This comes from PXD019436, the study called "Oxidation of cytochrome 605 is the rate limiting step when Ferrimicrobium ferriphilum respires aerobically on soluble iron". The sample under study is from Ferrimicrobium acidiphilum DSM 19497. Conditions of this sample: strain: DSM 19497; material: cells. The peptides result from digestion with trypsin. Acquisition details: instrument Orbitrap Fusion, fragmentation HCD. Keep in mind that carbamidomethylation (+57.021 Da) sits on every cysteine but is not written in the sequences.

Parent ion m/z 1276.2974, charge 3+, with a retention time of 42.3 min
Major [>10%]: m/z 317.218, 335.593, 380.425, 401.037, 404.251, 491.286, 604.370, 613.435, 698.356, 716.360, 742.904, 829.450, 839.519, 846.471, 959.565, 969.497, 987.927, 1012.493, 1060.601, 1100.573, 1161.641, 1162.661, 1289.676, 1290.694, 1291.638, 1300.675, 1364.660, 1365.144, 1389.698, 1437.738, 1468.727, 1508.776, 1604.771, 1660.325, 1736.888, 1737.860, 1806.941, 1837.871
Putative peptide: SLSVNTNISAIEAYNNLNATNNAM[Oxidation]Q[Deamidated]TTINQLSSGLK (0.85)
Mods: oxidation on M24 and deamidation on Q25
Formula: C159H264N46O61S
Intensity explained: 59%
Cleavages seen: 15 of 35
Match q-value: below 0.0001
Neutral mass: 3825.870 Da
Peaks accounted for:
- 846.47: y8
- 1161.64: y11
- 1060.60: y10
- 491.29: y5
- 1290.69: y12
- 829.45: b8
- 1300.68: b13
- 1437.74: y13
- 404.25: y4
- 604.37: y6
- 959.57: y9
- 1508.78: y14
- 969.50: b10-H2O
- 1604.77: y15-H2O
- 716.36: b7
- 1837.87: y17
- 317.22: y3
- 698.36: b7-H2O